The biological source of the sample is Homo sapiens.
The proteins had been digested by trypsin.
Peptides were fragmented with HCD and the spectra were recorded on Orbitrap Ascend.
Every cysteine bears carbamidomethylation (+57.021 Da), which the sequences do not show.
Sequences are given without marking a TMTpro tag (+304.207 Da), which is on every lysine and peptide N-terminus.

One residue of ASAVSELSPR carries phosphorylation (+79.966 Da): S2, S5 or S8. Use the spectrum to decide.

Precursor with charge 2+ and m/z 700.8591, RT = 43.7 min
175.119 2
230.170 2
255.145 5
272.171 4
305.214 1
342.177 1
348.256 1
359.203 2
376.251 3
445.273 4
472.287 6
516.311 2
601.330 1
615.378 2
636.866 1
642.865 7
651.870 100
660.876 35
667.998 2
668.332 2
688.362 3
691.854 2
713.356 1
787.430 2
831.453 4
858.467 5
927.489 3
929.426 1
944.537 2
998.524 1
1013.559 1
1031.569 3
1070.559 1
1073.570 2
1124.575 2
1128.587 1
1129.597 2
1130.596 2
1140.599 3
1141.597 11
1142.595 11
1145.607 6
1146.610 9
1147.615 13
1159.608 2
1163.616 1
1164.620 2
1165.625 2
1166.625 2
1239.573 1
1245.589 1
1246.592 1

Result: site S2, AS[+79.9663]AVSELSPR. Localization to S2 is in line with y6+ at 688.362, y7+ at 787.430 and y8+ at 858.467; localization to S5 is not. On the basis of y4+ at 472.287, y6+ at 688.362 and y8+ at 858.467, the site that fits is S2, not S8.

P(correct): 0.99
Peak identities: 175.12 (y1+), 272.17 (y2+), 359.20 (y3+), 472.29 (y4+), 601.33 (y5+), 688.36 (y6+), 787.43 (y7+), 858.47 (y8+), 376.25 (b1+), 713.36 (b4+), 929.43 (b6+), 255.15 (y2-NH3+), 342.18 (y3-NH3+), 927.49 (y9-H3PO4+), 445.27 (b2-H3PO4+), 516.31 (b3-H3PO4+), 615.38 (b4-H3PO4+), 831.45 (b6-H3PO4+), 944.54 (b7-H3PO4+), 1031.57 (b8-H3PO4+), 348.26 (a1+), 651.87 (p-H3PO4++), 691.85 (p-H2O++), 305.21 (intact tag)